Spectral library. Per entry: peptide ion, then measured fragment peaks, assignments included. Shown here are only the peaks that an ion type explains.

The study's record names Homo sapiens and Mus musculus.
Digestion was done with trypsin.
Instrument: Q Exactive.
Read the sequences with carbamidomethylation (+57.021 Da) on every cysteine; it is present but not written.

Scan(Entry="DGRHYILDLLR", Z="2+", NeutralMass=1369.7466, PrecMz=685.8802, mz=[110.071,136.075,175.118,329.156,401.285,485.738,521.806,628.366,676.872,677.369,855.450,905.550,970.470,1042.599,1196.637], I=[18,39,53,20,63,15,10,100,23,49,12,11,44,20,12], assignment=["H immonium","Y immonium","y1+","b3+","y3+","b8++","y8++","y10++","precursor-H2O++","precursor-NH3++","b7+","y7+","b8+","y8+","b10+"])
Confidence: 0.99

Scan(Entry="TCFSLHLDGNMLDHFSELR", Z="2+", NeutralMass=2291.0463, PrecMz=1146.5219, mz=[175.119,262.085,288.202,478.175,718.333,746.327,771.371,788.404,842.400,842.899,859.409,903.433,974.435,1016.507,1138.027,1318.620,1433.647,1504.660,1546.731,1683.793], I=[31,28,25,19,24,47,22,100,32,38,33,19,35,23,38,51,47,19,48,33], assignment=["y1+","b2+","y2+","b4-H2O+","a6+","b6+","y6-NH3+","y6+","y14++","y14++ isotope","b7+","y7+","b8+","y8+","precursor-NH3++","y11+","y12+","b13+","y13+","y14+"])
Confidence: 0.90